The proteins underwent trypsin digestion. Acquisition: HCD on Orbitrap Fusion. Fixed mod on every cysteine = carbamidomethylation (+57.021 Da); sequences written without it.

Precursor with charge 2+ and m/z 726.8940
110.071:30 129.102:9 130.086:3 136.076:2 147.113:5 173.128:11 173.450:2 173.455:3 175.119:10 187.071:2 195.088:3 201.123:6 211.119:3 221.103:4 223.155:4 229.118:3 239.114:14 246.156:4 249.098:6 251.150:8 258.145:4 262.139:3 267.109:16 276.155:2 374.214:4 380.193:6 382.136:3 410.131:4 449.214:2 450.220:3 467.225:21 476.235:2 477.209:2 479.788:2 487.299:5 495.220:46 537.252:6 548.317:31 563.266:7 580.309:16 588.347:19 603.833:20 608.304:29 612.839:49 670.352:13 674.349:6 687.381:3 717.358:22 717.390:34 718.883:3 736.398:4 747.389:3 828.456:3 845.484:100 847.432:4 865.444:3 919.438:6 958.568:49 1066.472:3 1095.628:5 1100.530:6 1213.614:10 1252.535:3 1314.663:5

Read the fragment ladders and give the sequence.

Precursor neutral mass is 1451.773 Da (m/z 726.8940, charge state 2+).

Reading the y ions from the C-terminus, with water plus a proton (19.018) as the start:
y1 175.119: +156.101 = R
y2 246.156: +71.037 = A
y3 374.214: +128.058 = Q
y4 487.299: +113.085 = L/I
y5 588.347: +101.048 = T
y6 717.390: +129.043 = E
y7 845.484: +128.094 = K
y8 958.568: +113.084 = L/I
y9 1095.628: +137.060 = H
Step from the last y ion to MH+: 357.15 = residues not identified by this step

b ladder (N-terminus first), start = proton (1.007):
b2 229.118: +228.111 = a gap that fits D + L/I, or E + V, or M + P (order open)
b4 495.220: +266.102 = a gap that fits E + H (order open)
b5 608.304: +113.084 = L/I
b6 736.398: +128.094 = K
b7 865.444: +129.046 = E

Joining the ladders at b 229.118 and y 1095.628: 129.04 = E

So far the sequence reads (228.111 Da)EHLKETLQAR, with masses in place of the unread parts. Any L could be I.

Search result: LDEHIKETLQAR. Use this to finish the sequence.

228.111 Da is LD, whose residues add up to 228.111.
Its calculated mass is 1451.773 Da, and the precursor gives 1451.773.

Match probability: 99%
Annotated peaks:
845.48	y7
612.84	y10^2
958.57	y8
495.22	b4
717.39	y6
548.32	y9^2
110.07	imm H
608.30	b5
467.23	a4
603.83	y10-H2O^2
588.35	y5
267.11	internal-EH
580.31	a5
239.11	internal-EH-CO
670.35	y11^2
175.12	y1
251.15	internal-HI
380.19	internal-EHI
201.12	a2
249.10	internal-EH-H2O
1095.63	y9
487.30	y4
246.16	y2
258.15	internal-KE
847.43	b7-H2O
223.16	internal-HI-CO
374.21	y3
736.40	b6
229.12	b2
382.14	internal-DEH
865.44	b7
828.46	y7-NH3
479.79	y8^2
477.21	b4-H2O